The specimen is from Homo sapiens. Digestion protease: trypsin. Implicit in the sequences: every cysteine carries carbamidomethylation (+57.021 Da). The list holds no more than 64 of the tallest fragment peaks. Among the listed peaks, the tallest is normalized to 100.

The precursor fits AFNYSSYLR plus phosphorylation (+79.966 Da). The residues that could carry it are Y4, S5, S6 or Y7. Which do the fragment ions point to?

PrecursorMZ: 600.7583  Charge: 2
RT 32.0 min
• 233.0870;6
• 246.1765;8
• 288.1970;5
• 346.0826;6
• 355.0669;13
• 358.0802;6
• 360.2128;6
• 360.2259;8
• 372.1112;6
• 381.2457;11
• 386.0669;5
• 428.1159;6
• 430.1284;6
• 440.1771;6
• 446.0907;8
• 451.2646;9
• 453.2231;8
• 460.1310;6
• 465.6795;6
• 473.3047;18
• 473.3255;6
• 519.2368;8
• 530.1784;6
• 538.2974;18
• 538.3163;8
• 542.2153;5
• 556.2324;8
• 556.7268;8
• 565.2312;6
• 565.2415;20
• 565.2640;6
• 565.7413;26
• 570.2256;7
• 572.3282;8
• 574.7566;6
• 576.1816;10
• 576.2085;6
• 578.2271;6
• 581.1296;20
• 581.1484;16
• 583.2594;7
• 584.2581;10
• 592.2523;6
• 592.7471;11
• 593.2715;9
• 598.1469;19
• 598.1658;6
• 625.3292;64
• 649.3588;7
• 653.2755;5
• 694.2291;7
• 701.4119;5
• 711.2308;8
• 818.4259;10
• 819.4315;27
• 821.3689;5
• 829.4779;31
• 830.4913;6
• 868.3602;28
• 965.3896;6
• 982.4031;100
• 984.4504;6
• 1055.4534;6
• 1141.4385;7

Placement on Y4 fits b4 at 576.1816 and y5 at 625.3292; placement on S5 does not. Evidence: y4 at 538.2974, b4 at 576.1816 and y5 at 625.3292. Fits Y4. Does not fit S6. Localization to Y4 is in line with y4 at 538.2974, b4 at 576.1816 and y5 at 625.3292; localization to Y7 is not. The modification lies on Y4, hence AFNY[Phospho]SSYLR.

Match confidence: high, 99%
Fragment matches: y7 (982.4031), y5 (625.3292), y6 (868.3602), y8++ 13C (565.7413), y8++ (565.2415), y4 (538.2974), b4 (576.1816), y3 (451.2646), y8-NH3++ (556.7268), y8-H2O++ (556.2324)